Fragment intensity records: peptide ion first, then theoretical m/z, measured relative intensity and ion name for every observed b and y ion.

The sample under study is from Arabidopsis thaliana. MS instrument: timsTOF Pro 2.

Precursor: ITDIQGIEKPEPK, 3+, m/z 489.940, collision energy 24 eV
<244.166, 47> <y2>
<449.256, 100> <y8 2+>
<569.827, 56> <y10 2+>
<598.356, 41> <y5>
<627.340, 5> <y11 2+>
<628.330, 37> <b6>
<661.354, 4> <b12 2+>
<677.864, 83> <y12 2+>
<727.398, 24> <y6>
<840.483, 22> <y7>
<897.504, 53> <y8>
<1025.563, 27> <y9>

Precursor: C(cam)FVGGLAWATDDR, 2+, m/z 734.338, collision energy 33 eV
<290.146, 91> <y2>
<407.175, 67> <b3>
<506.221, 72> <y4>
<577.258, 27> <y5>
<705.339, 68> <b7>
<763.337, 98> <y6>
<834.374, 100> <y7>
<947.458, 51> <y8>
<1004.480, 37> <y9>
<1061.501, 34> <y10>
<1063.503, 66> <b10>
<1160.569, 45> <y11>

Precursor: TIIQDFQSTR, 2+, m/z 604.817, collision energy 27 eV
<491.257, 71> <y4>
<571.309, 34> <b5>
<638.326, 100> <y5>
<753.353, 35> <y6>
<881.411, 35> <y7>
<994.495, 53> <y8>

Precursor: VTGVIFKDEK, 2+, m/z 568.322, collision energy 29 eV
<258.145, 69> <b3>
<357.213, 65> <b4>
<519.277, 94> <y4>
<666.346, 48> <y5>
<745.461, 75> <b7>
<779.430, 100> <y6>
<860.488, 71> <b8>
<878.498, 43> <y7>
<935.520, 32> <y8>